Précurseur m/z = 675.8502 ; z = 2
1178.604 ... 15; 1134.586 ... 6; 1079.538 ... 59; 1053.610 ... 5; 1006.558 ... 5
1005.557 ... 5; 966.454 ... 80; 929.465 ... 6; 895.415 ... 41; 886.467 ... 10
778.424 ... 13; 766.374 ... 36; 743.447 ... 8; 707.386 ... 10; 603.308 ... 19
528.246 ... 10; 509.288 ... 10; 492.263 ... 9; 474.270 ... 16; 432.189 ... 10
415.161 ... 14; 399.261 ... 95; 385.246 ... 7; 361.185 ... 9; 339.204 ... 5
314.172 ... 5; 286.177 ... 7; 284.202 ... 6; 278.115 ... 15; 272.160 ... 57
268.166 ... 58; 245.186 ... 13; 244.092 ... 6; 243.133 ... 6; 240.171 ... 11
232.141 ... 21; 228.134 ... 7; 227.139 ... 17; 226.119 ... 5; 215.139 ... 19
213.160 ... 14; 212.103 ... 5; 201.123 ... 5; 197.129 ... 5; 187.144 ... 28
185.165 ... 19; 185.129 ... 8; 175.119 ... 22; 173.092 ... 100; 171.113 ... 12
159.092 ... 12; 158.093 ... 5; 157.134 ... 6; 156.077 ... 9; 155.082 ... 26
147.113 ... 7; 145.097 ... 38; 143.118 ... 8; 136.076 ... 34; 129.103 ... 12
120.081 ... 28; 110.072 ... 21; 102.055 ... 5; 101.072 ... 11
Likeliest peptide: TAVLAEYELEGR [high]
Mods: none
Elemental formula: C59H95N15O21
Cleavages seen: 10 of 11
Peak identities: 175.119 y1 | 232.141 y2 | 361.185 y3 | 474.270 y4 | 603.308 y5 | 766.374 y6 | 895.415 y7 | 966.454 y8 | 1079.538 y9 | 1178.604 y10 | 173.092 b2 | 272.160 b3 | 385.246 b4 | 158.093 y1-NH3 | 155.082 b2-H2O | 145.097 a2 | 143.118 int(AV-CO) | 157.134 int(LA-CO) | 171.113 int(AV) | 185.129 int(LA) | 185.165 int(VL-CO) | 213.160 int(VL) | 215.139 int(EL-CO) | 243.133 int(EL) | 314.172 int(LAE) | 102.055 imm(E) | 136.076 imm(Y)

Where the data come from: Enzyme: trypsin. The experiment used Q Exactive as its mass spectrometer.